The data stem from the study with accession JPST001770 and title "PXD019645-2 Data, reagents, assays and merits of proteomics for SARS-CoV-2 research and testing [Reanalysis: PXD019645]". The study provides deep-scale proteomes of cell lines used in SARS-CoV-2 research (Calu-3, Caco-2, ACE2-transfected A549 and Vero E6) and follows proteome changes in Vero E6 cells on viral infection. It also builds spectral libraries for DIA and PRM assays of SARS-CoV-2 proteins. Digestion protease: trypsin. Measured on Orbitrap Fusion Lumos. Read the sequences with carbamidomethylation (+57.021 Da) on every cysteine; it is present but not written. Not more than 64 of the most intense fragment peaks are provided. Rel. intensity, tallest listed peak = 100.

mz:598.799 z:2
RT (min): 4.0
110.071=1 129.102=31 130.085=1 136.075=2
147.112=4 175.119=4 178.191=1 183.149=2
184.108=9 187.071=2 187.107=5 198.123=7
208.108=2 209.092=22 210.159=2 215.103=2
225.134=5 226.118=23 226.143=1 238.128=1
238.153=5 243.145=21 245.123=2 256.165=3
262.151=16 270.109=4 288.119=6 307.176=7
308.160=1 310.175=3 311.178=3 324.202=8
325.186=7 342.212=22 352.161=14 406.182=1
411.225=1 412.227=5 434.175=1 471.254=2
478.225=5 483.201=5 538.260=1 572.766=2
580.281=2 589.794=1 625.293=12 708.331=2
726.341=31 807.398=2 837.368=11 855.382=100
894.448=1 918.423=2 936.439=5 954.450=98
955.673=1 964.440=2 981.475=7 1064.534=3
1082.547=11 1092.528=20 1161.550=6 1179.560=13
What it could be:
- NKVETFSESR (confident)
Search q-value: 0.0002
Fragment matches: y1 at 175.119, b2-H2O at 225.134, b2-NH3 at 226.118, b2 at 243.145, y2-NH3 at 245.123, y2 at 262.151, b3-H2O at 324.202, b3-NH3 at 325.186, b3 at 342.212, b4 at 471.254, y4 at 478.225, p-H2O++ at 589.794, y5 at 625.293, y6-H2O at 708.331, y6 at 726.341, y7-H2O at 837.368, y7 at 855.382, b8-NH3 at 918.423, y8-H2O at 936.439, y8 at 954.450, y9-H2O at 1064.534, y9 at 1082.547